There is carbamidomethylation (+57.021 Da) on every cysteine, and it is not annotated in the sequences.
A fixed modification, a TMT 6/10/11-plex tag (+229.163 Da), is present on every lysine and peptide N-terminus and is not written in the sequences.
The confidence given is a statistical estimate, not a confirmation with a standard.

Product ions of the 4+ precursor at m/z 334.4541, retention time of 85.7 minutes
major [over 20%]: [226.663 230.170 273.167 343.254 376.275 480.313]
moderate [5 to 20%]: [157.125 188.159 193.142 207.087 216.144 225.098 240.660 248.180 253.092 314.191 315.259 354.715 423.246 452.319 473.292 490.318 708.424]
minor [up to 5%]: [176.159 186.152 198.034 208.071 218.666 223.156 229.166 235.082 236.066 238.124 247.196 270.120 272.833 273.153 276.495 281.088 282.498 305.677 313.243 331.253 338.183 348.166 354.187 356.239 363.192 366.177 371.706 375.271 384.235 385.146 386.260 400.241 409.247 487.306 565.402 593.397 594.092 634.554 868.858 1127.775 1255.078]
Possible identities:
- LHLDHNK 60%
- LHIDHNK 35%
Measured neutral mass: 1333.787 Da
What each peak is (first sequence): whole tag 230.170, b1 343.254, y1 376.275, b2 480.313, a1 315.259, b4 708.424, y2 490.318, internal-DH 253.092, b4 2+ 354.715, internal-DH-CO 225.098, b5 2+ 423.246, a2 452.319, y3 2+ 314.191, b2 2+ 240.660, y2-NH3 473.292, internal-HLD 366.177, b5 3+ 282.498, b3 593.397, y4 2+ 371.706, y4-NH3 2+ 363.192, a3 565.402, y3-NH3 2+ 305.677

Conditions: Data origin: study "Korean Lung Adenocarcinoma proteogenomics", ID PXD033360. Taxon: Homo sapiens. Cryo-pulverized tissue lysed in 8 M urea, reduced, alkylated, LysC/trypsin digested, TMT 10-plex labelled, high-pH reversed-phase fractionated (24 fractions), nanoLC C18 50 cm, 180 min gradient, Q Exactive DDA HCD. The sample: material: lung tissue; clinical group: never-smoker lung adenocarcinoma without EGFR or ALK alteration; extract: tryptic peptides, high-pH reversed-phase fraction, global proteome; fraction: 8. The protein sample was treated with trypsin for digestion. Spectra were acquired by HCD fragmentation; the instrument was Q Exactive.